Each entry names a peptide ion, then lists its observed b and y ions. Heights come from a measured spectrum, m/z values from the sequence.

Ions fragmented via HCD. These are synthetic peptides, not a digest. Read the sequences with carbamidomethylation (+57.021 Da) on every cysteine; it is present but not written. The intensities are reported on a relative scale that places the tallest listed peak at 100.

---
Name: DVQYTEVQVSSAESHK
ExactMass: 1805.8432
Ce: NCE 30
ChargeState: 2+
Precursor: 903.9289
m_z: [147.113, 215.103, 284.172, 343.161, 371.204, 500.246, 506.225, 571.283, 607.272, 651.320, 658.315, 732.852, 736.315, 745.348, 796.881, 835.383, 844.416, 963.442, 972.474, 1062.510, 1071.543, 1200.585, 1301.633, 1464.697]
intensity: [10, 36, 11, 100, 19, 10, 28, 12, 14, 8, 23, 16, 15, 72, 17, 14, 53, 7, 70, 6, 54, 36, 48, 17]
ion: ["y1", "b2", "y2", "b3", "y3", "y4", "b4", "y5", "b5", "y12++", "y6", "y13++", "b6", "y7", "y14++", "b7", "y8", "b8", "y9", "b9", "y10", "y11", "y12", "y13"]

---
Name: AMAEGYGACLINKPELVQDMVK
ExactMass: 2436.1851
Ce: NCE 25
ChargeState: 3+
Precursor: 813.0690
m_z: [147.113, 203.085, 246.181, 274.122, 377.222, 403.165, 460.186, 492.249, 529.781, 593.829, 620.307, 623.249, 650.850, 680.271, 707.392, 719.376, 751.308, 763.934, 832.460, 843.950, 879.468, 907.979, 909.450, 961.502, 989.510, 1018.021, 1024.423, 1058.555, 1082.542, 1118.061, 1186.650, 1300.693]
intensity: [4, 48, 2, 25, 4, 14, 6, 1, 5, 4, 5, 7, 7, 2, 8, 3, 2, 6, 4, 19, 17, 81, 1, 2, 35, 100, 3, 21, 49, 87, 2, 4]
ion: ["y1", "b2", "y2", "b3", "y3", "b4", "b5", "y4", "y9++", "y10++", "y5", "b6", "y11++", "b7", "y12++", "y6", "b8", "y13++", "y7", "y14++", "y15++", "y16++", "b17++", "y8", "y17++", "y18++", "b10", "y9", "y19++", "y20++", "y10", "y11"]

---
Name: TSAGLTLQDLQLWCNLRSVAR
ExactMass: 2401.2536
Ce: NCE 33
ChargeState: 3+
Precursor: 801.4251
m_z: [175.119, 189.087, 317.146, 430.230, 432.257, 488.261, 581.301, 637.843, 701.872, 758.414, 815.928, 879.957, 936.499, 987.023, 1043.565, 1072.076, 1107.594]
intensity: [18, 11, 16, 8, 4, 8, 14, 5, 15, 55, 35, 66, 58, 100, 15, 38, 22]
ion: ["y1", "b2", "b4", "b5", "y4", "y8++", "y9++", "y10++", "y11++", "y12++", "y13++", "y14++", "y15++", "y16++", "y17++", "y18++", "y19++"]

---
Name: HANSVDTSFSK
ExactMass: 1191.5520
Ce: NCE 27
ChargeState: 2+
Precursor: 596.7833
m_z: [147.113, 209.103, 234.145, 323.146, 363.164, 381.213, 406.680, 410.178, 468.245, 509.247, 523.731, 569.293, 624.274, 684.320, 725.321, 783.388, 812.353, 870.420, 959.422, 984.463, 1046.454, 1055.500]
intensity: [13, 100, 30, 9, 1, 10, 1, 5, 7, 5, 3, 37, 27, 11, 4, 7, 9, 17, 9, 70, 7, 41]
ion: ["y1", "b2", "y2", "b3", "b7++", "y3", "b8++", "b4", "y4", "b5", "b10++", "y5", "b6", "y6", "b7", "y7", "b8", "y8", "b9", "y9", "b10", "y10"]

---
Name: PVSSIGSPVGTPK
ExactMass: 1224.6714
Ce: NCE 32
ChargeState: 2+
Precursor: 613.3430
m_z: [147.113, 197.128, 244.166, 284.160, 343.198, 345.213, 371.193, 402.235, 484.277, 541.298, 564.817, 598.356, 628.330, 685.388, 725.383, 742.409, 824.451, 855.493, 942.525, 982.520, 1029.557, 1128.626]
intensity: [6, 58, 32, 26, 2, 5, 17, 8, 3, 2, 1, 24, 3, 10, 2, 58, 1, 16, 20, 2, 100, 14]
ion: ["y1", "b2", "y2", "b3", "y7++", "y3", "b4", "y4", "b5", "b6", "y12++", "y6", "b7", "y7", "b8", "y8", "b9", "y9", "y10", "b11", "y11", "y12"]